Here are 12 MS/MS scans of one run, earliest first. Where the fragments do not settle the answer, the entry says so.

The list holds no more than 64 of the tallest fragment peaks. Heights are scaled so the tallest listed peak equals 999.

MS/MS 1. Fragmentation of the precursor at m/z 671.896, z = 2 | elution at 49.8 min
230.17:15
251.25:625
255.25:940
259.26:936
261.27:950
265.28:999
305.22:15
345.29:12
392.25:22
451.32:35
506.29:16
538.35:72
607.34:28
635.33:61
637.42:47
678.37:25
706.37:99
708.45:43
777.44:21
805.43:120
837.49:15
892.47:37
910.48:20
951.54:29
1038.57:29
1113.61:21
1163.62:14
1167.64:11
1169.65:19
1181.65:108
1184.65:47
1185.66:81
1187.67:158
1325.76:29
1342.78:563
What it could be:
* [TMTpro]-SNEAVSK[TMTpro] - good
Ions assigned:
cleaved tag 305.22
b1 392.25
y1 451.32
b2 506.29
y2 538.35
a3 607.34
b3 635.33
y3 637.42
a4 678.37
b4 706.37
y4 708.45
a5 777.44
b5 805.43
y5 837.49
b6 892.47
y6 951.54
p 1342.78

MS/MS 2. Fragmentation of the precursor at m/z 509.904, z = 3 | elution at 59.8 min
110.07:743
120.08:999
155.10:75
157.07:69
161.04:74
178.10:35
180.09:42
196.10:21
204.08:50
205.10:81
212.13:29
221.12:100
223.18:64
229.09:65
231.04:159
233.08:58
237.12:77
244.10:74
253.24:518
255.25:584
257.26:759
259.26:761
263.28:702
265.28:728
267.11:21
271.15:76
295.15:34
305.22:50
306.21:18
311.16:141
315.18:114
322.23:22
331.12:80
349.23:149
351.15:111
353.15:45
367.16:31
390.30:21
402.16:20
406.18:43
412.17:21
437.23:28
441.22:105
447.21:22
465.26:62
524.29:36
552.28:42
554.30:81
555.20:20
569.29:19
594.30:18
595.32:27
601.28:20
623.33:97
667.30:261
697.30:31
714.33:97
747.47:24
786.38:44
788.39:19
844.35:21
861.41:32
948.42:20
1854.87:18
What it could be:
* [TMTpro]-C[Carbamidomethyl]SDFC[Carbamidomethyl]IEHR - firm
Ions assigned:
Imm-H 110.07
Imm-F 120.08
y2-NH3 295.15
cleaved tag 305.22
y3 441.22
a2 524.29
b2 552.28
y4 554.30
b3 667.30
y5-NH3 697.30
y5 714.33
y6 861.41

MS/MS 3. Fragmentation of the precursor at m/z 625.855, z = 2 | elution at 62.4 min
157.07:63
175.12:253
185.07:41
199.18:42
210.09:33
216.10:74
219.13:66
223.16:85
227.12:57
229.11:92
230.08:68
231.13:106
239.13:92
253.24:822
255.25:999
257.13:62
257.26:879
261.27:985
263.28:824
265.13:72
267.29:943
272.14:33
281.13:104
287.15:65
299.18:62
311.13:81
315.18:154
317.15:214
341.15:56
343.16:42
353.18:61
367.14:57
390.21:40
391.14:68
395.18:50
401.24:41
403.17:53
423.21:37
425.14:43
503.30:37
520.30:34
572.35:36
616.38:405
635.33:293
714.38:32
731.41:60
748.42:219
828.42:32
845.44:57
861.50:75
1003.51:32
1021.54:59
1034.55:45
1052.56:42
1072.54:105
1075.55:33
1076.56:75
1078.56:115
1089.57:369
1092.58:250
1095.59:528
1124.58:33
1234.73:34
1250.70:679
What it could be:
* [TMTpro]-TNDLITNR - good
Ions assigned:
y1 175.12
y2-NH3 272.14
y3 390.21
y4 503.30
b2 520.30
y5 616.38
b3 635.33
y6-NH3 714.38
y6 731.41
b4 748.42
y7-NH3 828.42
y7 845.44
b5 861.50
p 1250.70

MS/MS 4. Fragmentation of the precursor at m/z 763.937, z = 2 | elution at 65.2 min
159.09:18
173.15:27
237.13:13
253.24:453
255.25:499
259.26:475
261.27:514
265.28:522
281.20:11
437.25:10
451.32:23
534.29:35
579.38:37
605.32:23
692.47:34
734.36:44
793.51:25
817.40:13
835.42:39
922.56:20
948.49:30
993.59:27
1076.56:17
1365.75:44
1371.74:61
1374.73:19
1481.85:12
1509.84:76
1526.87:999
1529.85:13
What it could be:
* [TMTpro]-NDAETLQK[TMTpro] - good
Ions assigned:
y1 451.32
b2 534.29
y2 579.38
b3 605.32
y3 692.47
b4 734.36
y4 793.51
b5-H2O 817.40
b5 835.42
y5 922.56
b6 948.49
y6 993.59
b7 1076.56
p 1526.87

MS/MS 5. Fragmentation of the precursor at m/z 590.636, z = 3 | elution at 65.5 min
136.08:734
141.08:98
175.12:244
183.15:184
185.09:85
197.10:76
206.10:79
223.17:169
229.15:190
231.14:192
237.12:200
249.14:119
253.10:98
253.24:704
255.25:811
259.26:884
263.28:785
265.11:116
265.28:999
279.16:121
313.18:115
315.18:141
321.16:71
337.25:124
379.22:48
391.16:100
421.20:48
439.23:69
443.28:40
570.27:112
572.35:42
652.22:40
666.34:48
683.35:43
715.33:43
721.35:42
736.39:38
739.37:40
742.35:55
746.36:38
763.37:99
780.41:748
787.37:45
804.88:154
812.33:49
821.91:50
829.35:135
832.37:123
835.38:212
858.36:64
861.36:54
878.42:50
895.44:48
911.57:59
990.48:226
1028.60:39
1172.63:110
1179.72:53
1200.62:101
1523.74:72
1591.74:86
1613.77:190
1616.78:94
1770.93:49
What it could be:
* [TMTpro]-RQNGDDPLMTYR - firm
Ions assigned:
Imm-Y 136.08
y1 175.12
y3 439.23
y4 570.27
b2-NH3 572.35
b9++ 666.34
y5 683.35
y6-NH3 763.37
y6 780.41
y7 895.44
b6 990.48
a8 1172.63
b8 1200.62

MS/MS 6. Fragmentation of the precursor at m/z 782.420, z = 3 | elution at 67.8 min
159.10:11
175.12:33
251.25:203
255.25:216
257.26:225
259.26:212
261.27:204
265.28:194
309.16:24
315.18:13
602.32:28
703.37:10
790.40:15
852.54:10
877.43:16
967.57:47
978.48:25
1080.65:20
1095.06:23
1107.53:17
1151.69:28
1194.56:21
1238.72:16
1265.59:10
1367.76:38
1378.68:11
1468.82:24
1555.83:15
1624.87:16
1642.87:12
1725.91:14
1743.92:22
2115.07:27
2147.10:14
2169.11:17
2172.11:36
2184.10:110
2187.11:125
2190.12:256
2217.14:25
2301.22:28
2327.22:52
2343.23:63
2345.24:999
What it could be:
* [TMTpro]-K[TMTpro]DDLASETSSTPGTATR - good
Ions assigned:
y1 175.12
y6 602.32
y7 703.37
y8 790.40
b2 852.54
y9 877.43
b3 967.57
y10 978.48
b4 1080.65
y11 1107.53
b5 1151.69
y12 1194.56
b6 1238.72
y13 1265.59
b7 1367.76
y14 1378.68
b8 1468.82
b9 1555.83
b10-H2O 1624.87
b10 1642.87
b11-H2O 1725.91
b11 1743.92
p 2345.24

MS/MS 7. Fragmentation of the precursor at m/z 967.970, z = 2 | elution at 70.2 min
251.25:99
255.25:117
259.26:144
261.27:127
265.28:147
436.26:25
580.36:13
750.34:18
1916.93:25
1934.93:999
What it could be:
* [TMTpro]-MPAASTC[Carbamidomethyl]C[Carbamidomethyl]GDEK[TMTpro] - tentative
Ions assigned:
b1 436.26
y2 580.36
y11++ 750.34
p 1934.93

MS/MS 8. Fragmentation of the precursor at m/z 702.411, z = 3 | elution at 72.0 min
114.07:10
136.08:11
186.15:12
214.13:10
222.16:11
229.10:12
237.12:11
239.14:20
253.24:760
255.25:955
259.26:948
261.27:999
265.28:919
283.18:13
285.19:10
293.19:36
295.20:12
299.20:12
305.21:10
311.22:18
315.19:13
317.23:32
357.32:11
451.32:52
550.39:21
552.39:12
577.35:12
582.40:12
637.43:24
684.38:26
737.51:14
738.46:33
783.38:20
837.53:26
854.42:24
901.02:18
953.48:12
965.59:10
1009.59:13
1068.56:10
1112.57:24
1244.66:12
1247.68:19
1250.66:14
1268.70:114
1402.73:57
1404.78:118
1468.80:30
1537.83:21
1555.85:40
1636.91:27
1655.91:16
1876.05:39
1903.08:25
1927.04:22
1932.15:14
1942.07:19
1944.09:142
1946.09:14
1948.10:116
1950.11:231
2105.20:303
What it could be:
* [TMTpro]-K[TMTpro]ETEGDVTSVK[TMTpro] - good
Ions assigned:
y1 451.32
y2 550.39
y3 637.43
b7++ 684.38
b1 737.51
y4 738.46
y5 837.53
y7 1009.59
b6-H2O 1250.66
b6 1268.70
b8 1468.80
b9-H2O 1537.83
b9 1555.85
b10-H2O 1636.91

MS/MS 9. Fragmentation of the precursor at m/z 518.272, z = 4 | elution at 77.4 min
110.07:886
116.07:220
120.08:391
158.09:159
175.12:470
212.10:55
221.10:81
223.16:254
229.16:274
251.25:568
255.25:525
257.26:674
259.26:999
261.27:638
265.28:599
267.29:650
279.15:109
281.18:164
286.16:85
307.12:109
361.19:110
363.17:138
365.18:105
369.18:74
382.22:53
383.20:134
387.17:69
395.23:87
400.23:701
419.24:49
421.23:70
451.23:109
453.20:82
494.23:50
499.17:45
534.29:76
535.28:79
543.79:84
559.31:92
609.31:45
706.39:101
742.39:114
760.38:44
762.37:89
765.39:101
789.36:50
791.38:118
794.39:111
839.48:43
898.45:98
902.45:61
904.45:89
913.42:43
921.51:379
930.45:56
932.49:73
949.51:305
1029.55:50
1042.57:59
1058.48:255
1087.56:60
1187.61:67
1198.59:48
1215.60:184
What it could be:
* [TMTpro]-DRFPEHELNIDPQR - good
Ions assigned:
Imm-H 110.07
Imm-F 120.08
y1 175.12
y3-NH3 383.20
y3 400.23
b6-NH3++ 535.28
b6++ 543.79
b2-NH3 559.31
b3-NH3 706.39
y6 742.39
a5 921.51
b5-NH3 932.49
b5 949.51
a7 1187.61
b7-NH3 1198.59
b7 1215.60

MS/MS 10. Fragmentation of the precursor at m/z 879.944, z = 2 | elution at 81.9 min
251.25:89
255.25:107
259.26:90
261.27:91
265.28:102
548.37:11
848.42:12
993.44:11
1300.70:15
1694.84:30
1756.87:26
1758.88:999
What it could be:
* [Acetyl]-MERPPQPDSMPK[TMTpro] - good
Ions assigned:
y2 548.37
b8 993.44
y9 1300.70
p 1758.88

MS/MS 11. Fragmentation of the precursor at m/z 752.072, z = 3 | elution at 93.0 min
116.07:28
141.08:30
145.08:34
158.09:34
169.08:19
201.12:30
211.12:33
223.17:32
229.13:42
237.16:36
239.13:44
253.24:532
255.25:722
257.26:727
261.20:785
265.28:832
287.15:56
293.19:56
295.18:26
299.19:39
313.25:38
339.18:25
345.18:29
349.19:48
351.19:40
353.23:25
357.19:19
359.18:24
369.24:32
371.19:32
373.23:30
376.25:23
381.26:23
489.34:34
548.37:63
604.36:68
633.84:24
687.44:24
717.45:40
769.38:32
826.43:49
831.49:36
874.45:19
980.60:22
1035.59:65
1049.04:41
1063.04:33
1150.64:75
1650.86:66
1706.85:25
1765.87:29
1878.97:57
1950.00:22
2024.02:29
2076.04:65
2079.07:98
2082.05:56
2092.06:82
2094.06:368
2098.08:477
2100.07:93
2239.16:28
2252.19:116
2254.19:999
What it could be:
* [TMTpro]-ALDINASDDEMARPK[TMTpro] - good
Ions assigned:
b1 376.25
b2 489.34
y2 548.37
b3 604.36
y3-NH3 687.44
b4 717.45
y11++ 769.38
b5 831.49
y6 1035.59
y7 1150.64
y12 1650.86
b13 1706.85
y13 1765.87
y14 1878.97
p 2254.19

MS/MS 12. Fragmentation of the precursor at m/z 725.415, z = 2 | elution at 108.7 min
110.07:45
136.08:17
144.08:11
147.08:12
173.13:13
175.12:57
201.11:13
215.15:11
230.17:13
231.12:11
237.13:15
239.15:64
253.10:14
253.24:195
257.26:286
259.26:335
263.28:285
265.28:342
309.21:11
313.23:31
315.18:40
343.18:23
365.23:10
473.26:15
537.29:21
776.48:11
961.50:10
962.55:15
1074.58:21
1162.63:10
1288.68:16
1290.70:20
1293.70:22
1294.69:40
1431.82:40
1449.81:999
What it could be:
* [TMTpro]-ALSSLQEELR - good
Ions assigned:
y1 175.12
b5 776.48
y8 961.50
y9 1074.58
b8 1162.63

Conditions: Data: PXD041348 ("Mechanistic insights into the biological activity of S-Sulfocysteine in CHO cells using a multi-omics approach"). The origin of the sample is Cricetulus griseus. Peptides were produced with trypsin as the protease. The instrument used was timsTOF Pro.